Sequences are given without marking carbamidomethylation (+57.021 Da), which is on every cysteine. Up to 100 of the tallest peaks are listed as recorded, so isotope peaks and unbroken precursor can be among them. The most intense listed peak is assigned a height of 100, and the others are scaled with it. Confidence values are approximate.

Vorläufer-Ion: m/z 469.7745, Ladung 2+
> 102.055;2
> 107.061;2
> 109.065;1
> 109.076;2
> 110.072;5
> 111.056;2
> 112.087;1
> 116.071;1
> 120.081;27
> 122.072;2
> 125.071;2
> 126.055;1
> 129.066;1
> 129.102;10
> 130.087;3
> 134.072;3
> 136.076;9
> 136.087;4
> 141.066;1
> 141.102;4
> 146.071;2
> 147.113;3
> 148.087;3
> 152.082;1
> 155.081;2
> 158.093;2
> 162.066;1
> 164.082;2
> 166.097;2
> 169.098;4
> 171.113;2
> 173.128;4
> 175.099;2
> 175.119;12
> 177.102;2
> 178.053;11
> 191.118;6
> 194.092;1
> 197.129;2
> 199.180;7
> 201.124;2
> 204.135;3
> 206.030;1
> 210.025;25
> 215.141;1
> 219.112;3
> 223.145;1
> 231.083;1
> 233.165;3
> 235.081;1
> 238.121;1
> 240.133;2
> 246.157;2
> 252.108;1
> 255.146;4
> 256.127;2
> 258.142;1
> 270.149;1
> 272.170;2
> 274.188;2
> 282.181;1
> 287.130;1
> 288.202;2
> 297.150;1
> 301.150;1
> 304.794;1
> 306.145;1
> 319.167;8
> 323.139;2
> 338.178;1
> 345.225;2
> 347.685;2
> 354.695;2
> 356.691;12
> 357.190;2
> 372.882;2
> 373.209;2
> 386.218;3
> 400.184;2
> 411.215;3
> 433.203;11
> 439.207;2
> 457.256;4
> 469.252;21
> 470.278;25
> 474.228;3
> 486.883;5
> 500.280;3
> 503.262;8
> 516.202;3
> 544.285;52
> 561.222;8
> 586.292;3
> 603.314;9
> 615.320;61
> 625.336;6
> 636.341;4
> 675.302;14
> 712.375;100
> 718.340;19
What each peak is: 112.087 (imm(R-NH3)); 129.066 (internal AG); 141.102 (internal PA-CO); 155.081 (internal GP); 158.093 (y1-NH3); 169.098 (internal PA); 175.119 (y1); 199.180 (a2); 255.146 (y2-NH3); 272.170 (y2); 282.181 (internal LPA); 347.685 (y8-H2O++); 356.691 (y8++); 357.190 (y8++ iso1); 386.218 (y4); 457.256 (y5); 544.285 (y6); 615.320 (y7); 712.375 (y8)
Top hit: LLPASAGGPR, probability 0.99
Mods: none; Theoretical neutral mass: 937.5345 Da; Error: -0.1 ppm; Protein's organism: Chlamydomonas reinhardtii; Precursor neutral mass: 937.534 Da; Residues whose order the peaks leave open: none

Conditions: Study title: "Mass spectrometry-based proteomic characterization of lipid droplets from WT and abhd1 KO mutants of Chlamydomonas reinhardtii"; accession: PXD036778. Sample source (organism): Chlamydomonas reinhardtii. Sample details: material: isolated lipid droplets; treatment: nitrogen starvation; genotype: abhd1-2 knockout. The proteins had been digested by trypsin. These spectra were measured on Q Exactive HF.